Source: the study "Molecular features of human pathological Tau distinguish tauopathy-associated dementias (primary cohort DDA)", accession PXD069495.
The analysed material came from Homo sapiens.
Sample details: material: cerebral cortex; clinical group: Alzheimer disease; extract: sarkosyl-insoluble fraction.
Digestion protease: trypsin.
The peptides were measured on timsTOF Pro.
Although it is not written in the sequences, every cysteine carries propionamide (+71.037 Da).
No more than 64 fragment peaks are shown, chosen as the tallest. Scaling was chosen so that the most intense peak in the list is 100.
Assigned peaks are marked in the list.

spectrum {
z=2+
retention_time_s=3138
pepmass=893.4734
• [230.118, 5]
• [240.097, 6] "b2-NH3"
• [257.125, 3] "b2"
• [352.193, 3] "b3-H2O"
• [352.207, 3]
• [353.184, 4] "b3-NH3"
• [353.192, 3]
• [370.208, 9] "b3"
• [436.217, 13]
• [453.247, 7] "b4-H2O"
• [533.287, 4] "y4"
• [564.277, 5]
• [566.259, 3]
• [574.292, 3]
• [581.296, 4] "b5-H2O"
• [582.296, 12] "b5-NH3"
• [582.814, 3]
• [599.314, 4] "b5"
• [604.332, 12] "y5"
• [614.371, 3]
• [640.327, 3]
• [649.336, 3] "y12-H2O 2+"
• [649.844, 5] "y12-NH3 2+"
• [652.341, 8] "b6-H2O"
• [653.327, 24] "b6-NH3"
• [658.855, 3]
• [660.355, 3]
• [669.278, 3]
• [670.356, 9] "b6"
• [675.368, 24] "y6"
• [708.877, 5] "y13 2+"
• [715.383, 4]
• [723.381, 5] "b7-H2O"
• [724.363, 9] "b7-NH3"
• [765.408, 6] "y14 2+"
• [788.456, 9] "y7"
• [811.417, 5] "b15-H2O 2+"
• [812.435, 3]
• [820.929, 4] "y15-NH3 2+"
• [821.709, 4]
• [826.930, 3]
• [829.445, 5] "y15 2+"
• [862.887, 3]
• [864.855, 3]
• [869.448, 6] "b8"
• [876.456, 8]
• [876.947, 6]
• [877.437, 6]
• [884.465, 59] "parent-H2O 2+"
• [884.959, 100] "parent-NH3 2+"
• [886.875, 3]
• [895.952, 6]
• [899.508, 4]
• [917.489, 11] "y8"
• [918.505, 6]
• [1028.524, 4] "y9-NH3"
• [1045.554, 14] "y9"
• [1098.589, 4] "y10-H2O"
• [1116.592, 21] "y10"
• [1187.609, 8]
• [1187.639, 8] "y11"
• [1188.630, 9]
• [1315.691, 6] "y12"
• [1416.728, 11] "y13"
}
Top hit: QQLTQAAQELAAEKEK (confidence 99%)
Mods: none
Formula: C75H128N22O28
Error: +3.0 ppm
Protein match: Early endosome antigen 1 (EEA1, Q15075)
Species: Homo sapiens
Measured neutral mass: 1784.932 Da